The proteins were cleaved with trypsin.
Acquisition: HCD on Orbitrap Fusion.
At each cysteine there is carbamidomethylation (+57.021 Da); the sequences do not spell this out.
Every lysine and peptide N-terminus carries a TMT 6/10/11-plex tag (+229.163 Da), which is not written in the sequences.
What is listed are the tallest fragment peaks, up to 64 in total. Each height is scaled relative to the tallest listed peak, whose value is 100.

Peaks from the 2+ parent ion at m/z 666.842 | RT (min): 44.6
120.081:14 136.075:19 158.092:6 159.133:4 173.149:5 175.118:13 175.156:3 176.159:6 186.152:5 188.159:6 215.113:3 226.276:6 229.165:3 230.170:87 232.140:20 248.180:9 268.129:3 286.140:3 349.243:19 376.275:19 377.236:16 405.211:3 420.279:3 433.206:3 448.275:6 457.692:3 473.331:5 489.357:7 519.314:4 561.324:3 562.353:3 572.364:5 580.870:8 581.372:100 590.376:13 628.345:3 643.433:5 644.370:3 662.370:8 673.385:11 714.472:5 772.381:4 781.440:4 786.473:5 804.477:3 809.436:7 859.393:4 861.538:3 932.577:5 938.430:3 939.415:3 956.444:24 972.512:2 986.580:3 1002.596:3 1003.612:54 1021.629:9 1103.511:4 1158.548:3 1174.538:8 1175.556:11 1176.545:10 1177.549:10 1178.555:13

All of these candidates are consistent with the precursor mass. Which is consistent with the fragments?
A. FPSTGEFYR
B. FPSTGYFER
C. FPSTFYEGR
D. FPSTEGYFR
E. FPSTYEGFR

Answer: C

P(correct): 0.99
Ions assigned:
120.081,immonium F
136.075,immonium Y
158.092,y1-NH3
175.118,y1
215.113,y2-NH3
230.170,tag ion
232.140,y2
268.129,internal PST-H2O
286.140,internal PST
349.243,a1
377.236,b1
433.206,internal PSTF
561.324,b3
662.370,b4
781.440,a5
809.436,b5
859.393,y7
938.430,y8-H2O
939.415,y8-NH3
956.444,y8
972.512,b6